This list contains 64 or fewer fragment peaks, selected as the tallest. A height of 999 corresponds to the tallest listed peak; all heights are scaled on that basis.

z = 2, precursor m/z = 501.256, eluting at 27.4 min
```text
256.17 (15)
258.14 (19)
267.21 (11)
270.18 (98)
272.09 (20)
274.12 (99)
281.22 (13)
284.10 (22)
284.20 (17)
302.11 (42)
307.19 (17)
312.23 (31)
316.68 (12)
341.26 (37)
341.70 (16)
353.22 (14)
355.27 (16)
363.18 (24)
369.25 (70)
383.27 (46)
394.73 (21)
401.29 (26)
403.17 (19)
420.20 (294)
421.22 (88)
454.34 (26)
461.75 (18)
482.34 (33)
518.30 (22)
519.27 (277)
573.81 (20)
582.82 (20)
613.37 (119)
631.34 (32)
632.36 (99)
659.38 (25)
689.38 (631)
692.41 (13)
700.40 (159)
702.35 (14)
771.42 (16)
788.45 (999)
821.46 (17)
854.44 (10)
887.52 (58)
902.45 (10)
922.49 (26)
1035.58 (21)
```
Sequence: DWSPDLLR
Chance of being right: 30%
Alternative assignments: another sequence or form (70%)
Fragment matches: 700.40 (y(6)); 613.37 (y(5)); 274.12 (a(2)); 302.11 (b(2)); 401.29 (y(3)); 284.10 (b(2)-H2O); 307.19 (y(5)^2); 341.70 (y(6)-H2O^2)

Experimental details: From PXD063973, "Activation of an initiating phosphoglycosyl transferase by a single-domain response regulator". The biological material was derived from Myxococcus xanthus DK 1622. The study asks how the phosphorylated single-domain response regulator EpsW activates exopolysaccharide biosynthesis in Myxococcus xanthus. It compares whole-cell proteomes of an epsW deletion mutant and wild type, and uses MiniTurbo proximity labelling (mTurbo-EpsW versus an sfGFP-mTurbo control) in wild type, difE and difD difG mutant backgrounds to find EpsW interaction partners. Conditions of this sample: strain: DK1622 background; material: cells. Proteins were proteolysed with trypsin. Acquisition: HCD on Orbitrap Exploris 480.